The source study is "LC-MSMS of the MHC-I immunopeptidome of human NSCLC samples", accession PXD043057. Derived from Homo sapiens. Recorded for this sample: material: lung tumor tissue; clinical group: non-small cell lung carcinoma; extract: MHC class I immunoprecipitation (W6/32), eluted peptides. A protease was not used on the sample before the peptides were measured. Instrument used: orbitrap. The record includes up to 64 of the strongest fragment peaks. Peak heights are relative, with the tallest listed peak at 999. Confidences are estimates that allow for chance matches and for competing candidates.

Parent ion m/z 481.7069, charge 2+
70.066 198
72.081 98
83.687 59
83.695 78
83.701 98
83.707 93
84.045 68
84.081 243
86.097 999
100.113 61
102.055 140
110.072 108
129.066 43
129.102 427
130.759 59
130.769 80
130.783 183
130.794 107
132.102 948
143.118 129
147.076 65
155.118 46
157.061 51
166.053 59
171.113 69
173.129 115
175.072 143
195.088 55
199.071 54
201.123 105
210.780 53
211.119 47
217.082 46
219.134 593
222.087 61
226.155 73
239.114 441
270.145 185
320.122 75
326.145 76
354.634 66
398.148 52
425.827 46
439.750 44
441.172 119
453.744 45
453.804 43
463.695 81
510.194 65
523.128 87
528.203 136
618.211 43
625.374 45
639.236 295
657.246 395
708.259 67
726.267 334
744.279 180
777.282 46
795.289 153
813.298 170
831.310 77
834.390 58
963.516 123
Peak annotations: 132.102 is y1 +L; 219.134 is y2 +S; 239.114 is b2 +TH; 326.145 is b3 +S; 441.172 is b4 +D; 528.203 is b5 +S; 657.246 is b6 +E; 744.279 is b7 +S; 831.310 is b8 +S; 201.123 is y2-H2O; 510.194 is b5-H2O; 639.236 is b6-H2O; 320.122 is b6-H2O++; 726.267 is b7-H2O; 813.298 is b8-H2O; 211.119 is a2; 147.076 is internal SS-CO; 157.061 is internal SS-H2O; 175.072 is internal SS; 199.071 is internal SE-H2O; 217.082 is internal SE; 84.045 is imm E-H2O; 86.097 is imm L/I; 102.055 is imm E; 110.072 is imm H
Shortlist:
1. THSDSESSL: 0.99
Formula: C37H59N11O19 | Precursor mass error: +0.4 ppm | Explained intensity: 61% | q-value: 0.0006 | Protein match: Stromal interaction molecule 1 (STIM1, Q13586) | Protein's organism: Homo sapiens | Measured neutral mass: 961.399 Da